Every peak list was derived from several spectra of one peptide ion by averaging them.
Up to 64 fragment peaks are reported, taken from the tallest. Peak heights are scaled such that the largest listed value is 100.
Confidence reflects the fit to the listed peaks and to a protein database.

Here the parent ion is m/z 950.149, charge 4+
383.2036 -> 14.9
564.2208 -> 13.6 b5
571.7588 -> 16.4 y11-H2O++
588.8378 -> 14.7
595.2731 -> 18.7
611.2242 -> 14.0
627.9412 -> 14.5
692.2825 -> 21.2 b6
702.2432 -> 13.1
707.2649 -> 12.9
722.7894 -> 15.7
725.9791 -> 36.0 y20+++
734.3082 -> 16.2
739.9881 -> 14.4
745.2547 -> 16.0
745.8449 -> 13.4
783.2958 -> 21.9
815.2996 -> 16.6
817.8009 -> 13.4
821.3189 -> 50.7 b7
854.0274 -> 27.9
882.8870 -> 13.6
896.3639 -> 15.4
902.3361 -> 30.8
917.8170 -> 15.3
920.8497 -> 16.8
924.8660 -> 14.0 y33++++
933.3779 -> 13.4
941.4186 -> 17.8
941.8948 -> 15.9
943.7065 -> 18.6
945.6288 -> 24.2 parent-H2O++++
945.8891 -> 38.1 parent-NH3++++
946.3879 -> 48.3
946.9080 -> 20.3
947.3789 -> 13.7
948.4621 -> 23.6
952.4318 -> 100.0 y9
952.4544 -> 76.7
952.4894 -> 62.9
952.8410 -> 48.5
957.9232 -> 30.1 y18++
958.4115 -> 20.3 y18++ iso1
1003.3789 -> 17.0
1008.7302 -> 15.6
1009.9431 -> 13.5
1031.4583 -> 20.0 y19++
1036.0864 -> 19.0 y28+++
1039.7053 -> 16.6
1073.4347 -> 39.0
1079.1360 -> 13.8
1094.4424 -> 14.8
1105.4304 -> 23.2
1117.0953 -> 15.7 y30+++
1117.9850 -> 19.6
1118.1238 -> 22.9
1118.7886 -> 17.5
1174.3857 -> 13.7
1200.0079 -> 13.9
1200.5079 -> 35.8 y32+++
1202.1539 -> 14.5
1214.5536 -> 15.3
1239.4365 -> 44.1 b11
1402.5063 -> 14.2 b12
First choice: TPSYDQESTDDYYGNFNSSHDTLAHGSSTTAWDK - fairly high, 90%
Modified residues: none | Formula: C162H225N43O64 | Matched intensity: 34% | Order taken from the database: S3-Y4, S8-D11, Y13-G14, N17-H25, G26-K34

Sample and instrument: Biological source: Zea mays. For these spectra the fragmentation method was CID.